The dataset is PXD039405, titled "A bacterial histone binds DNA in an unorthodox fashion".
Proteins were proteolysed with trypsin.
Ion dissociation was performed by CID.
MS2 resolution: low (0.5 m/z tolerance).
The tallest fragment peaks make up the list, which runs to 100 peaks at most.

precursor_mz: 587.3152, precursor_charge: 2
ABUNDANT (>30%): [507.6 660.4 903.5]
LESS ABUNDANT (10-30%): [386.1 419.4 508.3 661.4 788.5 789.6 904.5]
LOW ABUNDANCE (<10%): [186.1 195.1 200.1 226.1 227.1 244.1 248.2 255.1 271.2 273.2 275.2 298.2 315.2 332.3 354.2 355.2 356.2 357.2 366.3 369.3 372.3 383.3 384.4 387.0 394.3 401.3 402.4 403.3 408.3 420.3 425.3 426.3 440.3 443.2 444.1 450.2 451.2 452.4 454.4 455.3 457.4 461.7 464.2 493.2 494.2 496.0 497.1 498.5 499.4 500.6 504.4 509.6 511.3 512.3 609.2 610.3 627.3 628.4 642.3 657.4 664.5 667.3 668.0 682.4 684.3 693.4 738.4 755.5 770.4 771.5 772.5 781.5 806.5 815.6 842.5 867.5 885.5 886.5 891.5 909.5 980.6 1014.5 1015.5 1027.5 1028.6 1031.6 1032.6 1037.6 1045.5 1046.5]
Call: AAQDQIGASGKK
Confidence in the match: high
Close rivals: nothing close
Modifications: none | Formula: C48H84N16O18 | Monoisotopic mass: 1172.6149 Da | Error: +0.8 ppm | Bond coverage: 10 of 11 | Source protein: oxoglutarate dehydrogenase (succinyl-transferring) (B9G79_05650, A0A1Z3N6K0) | Taxon: Bdellovibrio bacteriovorus | Neutral mass: 1172.616 Da
Assignments:
mz,ion
271.2,b3
275.2,y2
315.2,y3-NH3
332.3,y3
369.3,b4-NH3
386.1,b4
387.0,b4 isotope
401.3,y4-H2O
402.4,y4-H2O isotope
419.4,y4
420.3,y4 isotope
497.1,b5-NH3
507.6,y10-H2O^2
609.2,b6-H2O
627.3,b6
628.4,b6 isotope
660.4,y7
661.4,y7 isotope
667.3,b7-NH3
684.3,b7
738.4,b8-NH3
755.5,b8
771.5,y8-NH3
772.5,y8-NH3 isotope
788.5,y8
789.6,y8 isotope
842.5,b9
885.5,y9-H2O
886.5,y9-NH3
903.5,y9
904.5,y9 isotope
1014.5,y10-NH3
1015.5,y10-NH3 isotope
1027.5,b11
1031.6,y10
1032.6,y10 isotope